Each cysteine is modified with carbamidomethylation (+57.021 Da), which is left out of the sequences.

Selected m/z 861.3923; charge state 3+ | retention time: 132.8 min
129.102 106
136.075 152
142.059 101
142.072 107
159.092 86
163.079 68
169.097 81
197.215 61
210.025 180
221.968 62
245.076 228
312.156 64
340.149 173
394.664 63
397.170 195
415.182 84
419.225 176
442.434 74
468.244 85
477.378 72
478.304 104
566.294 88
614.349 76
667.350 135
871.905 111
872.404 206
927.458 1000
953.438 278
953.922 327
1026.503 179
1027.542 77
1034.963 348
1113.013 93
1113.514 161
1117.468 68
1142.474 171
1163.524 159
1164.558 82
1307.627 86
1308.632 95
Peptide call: EDLGVYYCFQGSHVPYTFGGGTK [0.99]
Mods: only the fixed ones; Cleavages seen: 11 of 22; Neutral mass: 2581.155 Da; Peptide ends: one end was not made by the enzyme; Order not fixed by the main ion series: E1-D2, C8-Q10, G11-V14, P15-Y16, G19-K23
Assignments: [(129.102, "y1-H2O"), (136.075, "imm(Y)"), (245.076, "b2"), (340.149, "b3-H2O"), (397.170, "b4-H2O"), (415.182, "b4"), (419.225, "y5"), (566.294, "y6"), (667.350, "y7"), (871.905, "y16++"), (872.404, "y16++ iso1"), (927.458, "y9"), (953.438, "y17++"), (1034.963, "y18++"), (1113.013, "y20++"), (1113.514, "y20++ iso1"), (1307.627, "y13"), (1308.632, "y13 iso1")]

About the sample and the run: Digestion was done with trypsin. Measured on Orbitrap Fusion (HCD).